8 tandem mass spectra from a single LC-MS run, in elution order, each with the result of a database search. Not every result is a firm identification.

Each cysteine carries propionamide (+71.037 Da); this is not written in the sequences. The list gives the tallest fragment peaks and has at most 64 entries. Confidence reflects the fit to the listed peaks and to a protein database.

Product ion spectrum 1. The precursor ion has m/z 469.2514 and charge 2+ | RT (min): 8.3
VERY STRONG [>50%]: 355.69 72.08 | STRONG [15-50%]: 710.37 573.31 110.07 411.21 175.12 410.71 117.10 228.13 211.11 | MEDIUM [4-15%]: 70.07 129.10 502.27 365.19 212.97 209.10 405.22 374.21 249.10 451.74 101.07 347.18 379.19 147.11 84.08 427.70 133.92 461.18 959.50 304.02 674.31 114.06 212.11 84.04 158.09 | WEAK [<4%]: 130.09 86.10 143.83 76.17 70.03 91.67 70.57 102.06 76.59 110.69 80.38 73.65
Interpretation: VQHAQAQR, probability 99%
Monoisotopic mass: 936.4890 Da
Mass error: -0.8 ppm
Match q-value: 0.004
Peptide ends: one end was not made by the enzyme
Ions assigned:
- y1, 175.12
- y3, 374.21
- y4, 502.27
- y5, 573.31
- y6, 710.37
- y6(2+), 355.69
- b2, 228.13
- b3, 365.19
- y1-NH3, 158.09
- y7-NH3(2+), 411.21
- b2-NH3, 211.11
- internal HA, 209.10
- imm V, 72.08
- imm Q-NH3, 84.04
- imm Q, 101.07
- imm H, 110.07

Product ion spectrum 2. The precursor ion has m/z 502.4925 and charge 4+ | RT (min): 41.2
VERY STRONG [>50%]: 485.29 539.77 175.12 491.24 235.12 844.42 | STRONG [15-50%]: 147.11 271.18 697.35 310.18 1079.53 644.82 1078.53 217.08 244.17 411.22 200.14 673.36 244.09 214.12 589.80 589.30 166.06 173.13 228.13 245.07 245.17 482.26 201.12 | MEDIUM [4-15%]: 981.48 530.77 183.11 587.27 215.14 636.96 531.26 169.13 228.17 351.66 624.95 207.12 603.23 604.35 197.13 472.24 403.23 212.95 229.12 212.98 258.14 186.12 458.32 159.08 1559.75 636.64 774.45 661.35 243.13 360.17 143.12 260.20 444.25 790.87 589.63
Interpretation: VKDEN[Deamidated]DQVPHFSQATYK, probability 90%
Monoisotopic mass: 2005.9381 Da
Mass error: +1.4 ppm
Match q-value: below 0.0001
Ions assigned:
- y1, 147.11
- y2, 310.18
- y3, 411.22
- y4, 482.26
- y6, 697.35
- y7, 844.42
- y8, 981.48
- y8(2+), 491.24
- y9, 1078.53
- y9(2+), 539.77
- y10(2+), 589.30
- y16(3+), 636.64
- b2, 228.17
- b4, 472.24
- b5, 587.27
- b6(2+), 351.66
- y9-H2O(2+), 530.77
- y9-NH3(2+), 531.26
- y11-NH3(2+), 644.82
- a4, 444.25
- y10(2+) isotope, 589.80
- y9 isotope, 1079.53

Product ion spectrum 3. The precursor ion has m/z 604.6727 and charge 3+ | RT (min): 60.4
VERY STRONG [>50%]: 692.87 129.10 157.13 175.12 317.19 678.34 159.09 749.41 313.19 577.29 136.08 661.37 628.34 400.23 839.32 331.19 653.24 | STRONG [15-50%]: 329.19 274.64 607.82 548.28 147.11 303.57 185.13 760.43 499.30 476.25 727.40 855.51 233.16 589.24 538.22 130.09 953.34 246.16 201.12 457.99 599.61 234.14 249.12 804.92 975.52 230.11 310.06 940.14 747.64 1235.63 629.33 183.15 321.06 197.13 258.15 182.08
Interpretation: ALQLGLGCQKVEVAPGR selected as M+2, probability 99%
Monoisotopic mass: 1808.9931 Da
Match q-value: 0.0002
Ions assigned:
- y1, 175.12
- y3, 329.19
- y4, 400.23
- y5, 499.30
- y6, 628.34
- y7, 727.40
- y8, 855.51
- y11(2+), 607.82
- y13(2+), 692.87
- y14(2+), 749.41
- b2, 185.13
- b3, 313.19
- y15-NH3(2+), 804.92
- a2, 157.13

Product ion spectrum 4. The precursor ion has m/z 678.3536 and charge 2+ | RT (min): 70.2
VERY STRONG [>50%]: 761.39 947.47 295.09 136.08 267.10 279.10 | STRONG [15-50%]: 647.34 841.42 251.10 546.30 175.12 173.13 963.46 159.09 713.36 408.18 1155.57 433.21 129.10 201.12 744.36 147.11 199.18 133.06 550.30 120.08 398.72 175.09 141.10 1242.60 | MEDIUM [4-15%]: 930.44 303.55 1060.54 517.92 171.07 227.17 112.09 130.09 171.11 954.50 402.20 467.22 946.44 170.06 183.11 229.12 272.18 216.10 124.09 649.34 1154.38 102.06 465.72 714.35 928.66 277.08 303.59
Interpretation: ISSNIQYFLDR, probability 99%
Monoisotopic mass: 1354.6881 Da
Mass error: +3.3 ppm
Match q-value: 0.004
Peptide ends: one end was not made by the enzyme
Ions assigned:
- y1, 175.12
- y4, 550.30
- y5, 713.36
- y6, 841.42
- y7, 954.50
- y9, 1155.57
- y10, 1242.60
- b2, 201.12
- b4, 402.20
- b2-H2O, 183.11
- a2, 173.13
- imm R-NH3, 112.09
- imm F, 120.08
- imm Y, 136.08

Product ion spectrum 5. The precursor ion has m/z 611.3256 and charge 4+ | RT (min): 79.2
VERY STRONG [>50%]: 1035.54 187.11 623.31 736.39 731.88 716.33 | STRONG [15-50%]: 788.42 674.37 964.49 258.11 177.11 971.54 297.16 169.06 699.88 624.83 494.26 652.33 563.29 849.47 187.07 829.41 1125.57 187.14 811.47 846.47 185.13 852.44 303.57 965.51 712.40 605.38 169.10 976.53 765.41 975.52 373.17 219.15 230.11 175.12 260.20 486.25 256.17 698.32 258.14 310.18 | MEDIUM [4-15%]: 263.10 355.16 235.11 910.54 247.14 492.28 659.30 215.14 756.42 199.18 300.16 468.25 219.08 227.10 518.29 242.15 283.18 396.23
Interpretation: IAALQSAGVVVSMSPAQLGTTM[Oxidation]YK selected as M+3, probability 90%
Monoisotopic mass: 2438.2549 Da
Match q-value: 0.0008
Ions assigned:
- y2, 310.18
- y5, 659.30
- y6, 716.33
- y7, 829.41
- y10, 1125.57
- y10(2+), 563.29
- b2, 185.13
- b3, 256.17
- b8, 712.40
- b9, 811.47
- b10, 910.54
- y4-CH4SO, 494.26
- y6-CH4SO, 652.33
- y6-H2O, 698.32

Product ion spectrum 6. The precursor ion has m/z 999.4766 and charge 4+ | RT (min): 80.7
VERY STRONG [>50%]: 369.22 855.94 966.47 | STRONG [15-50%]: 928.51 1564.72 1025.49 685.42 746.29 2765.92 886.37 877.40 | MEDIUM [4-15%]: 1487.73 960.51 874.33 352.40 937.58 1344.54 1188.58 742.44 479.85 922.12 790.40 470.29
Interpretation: QGDYVEALLQAPDSSTEEQPPGPESLTQGAQDLGDPPR selected as M+2, probability 60%
Ions assigned:
- y3, 369.22
- y10, 1025.49
- y19(2+), 966.47
- b11, 1188.58
- b14, 1487.73
- b7-NH3, 746.29

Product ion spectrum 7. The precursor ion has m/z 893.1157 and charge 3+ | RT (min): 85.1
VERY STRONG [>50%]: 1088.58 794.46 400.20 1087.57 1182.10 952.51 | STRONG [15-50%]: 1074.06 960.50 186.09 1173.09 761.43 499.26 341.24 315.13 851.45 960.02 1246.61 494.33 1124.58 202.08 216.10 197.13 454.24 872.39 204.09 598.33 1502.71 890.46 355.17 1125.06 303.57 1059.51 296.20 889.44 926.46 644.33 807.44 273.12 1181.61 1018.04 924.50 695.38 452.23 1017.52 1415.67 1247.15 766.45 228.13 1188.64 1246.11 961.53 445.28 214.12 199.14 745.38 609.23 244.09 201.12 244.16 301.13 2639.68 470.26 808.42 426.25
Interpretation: NAENTNNAFTALSEERDQLLAQVK selected as M+1, probability 85% / NAEN[Deamidated]TNNAFTALSEERDQLLAQVK, probability 5%
Monoisotopic mass: 2675.3151 Da
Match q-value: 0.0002
Ions assigned, assuming the first:
- y4, 445.28
- y16(2+), 924.50
- y17(2+), 960.02
- y19(2+), 1074.06
- y20(2+), 1124.58
- y21(2+), 1181.61
- y22(2+), 1246.11
- b2, 186.09
- b3, 315.13
- y21-NH3(2+), 1173.09
- y22(2+) isotope, 1246.61

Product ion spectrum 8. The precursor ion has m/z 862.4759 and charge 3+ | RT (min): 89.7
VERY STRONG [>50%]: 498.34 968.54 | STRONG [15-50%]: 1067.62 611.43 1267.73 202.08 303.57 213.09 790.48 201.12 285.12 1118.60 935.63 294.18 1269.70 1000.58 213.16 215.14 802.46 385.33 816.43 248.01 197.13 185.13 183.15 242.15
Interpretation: SNTLSPDISAFAISLVNNELPLLR selected as M+1, probability 90%
Monoisotopic mass: 2583.3908 Da
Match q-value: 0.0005
Ions assigned:
- y4, 498.34
- y5, 611.43
- y8, 968.54
- y9, 1067.62
- y11, 1267.73
- b2, 202.08
- b3-H2O, 285.12
- internal AI, 185.13
- internal TL-H2O, 197.13
- internal LS, 201.12
- internal PD, 213.09
- internal LV, 213.16
- internal TL, 215.14

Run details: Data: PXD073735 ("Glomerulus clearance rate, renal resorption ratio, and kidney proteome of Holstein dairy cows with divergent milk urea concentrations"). Sample source (organism): Bos taurus. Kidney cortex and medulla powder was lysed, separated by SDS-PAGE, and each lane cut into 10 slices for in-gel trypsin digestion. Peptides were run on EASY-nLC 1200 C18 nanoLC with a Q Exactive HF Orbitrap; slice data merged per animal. The sample: strain: German Holstein; material: kidney cortex and medulla; medium: total mixed ration, 15% crude protein. The protease here was trypsin. Acquired on Q Exactive HF.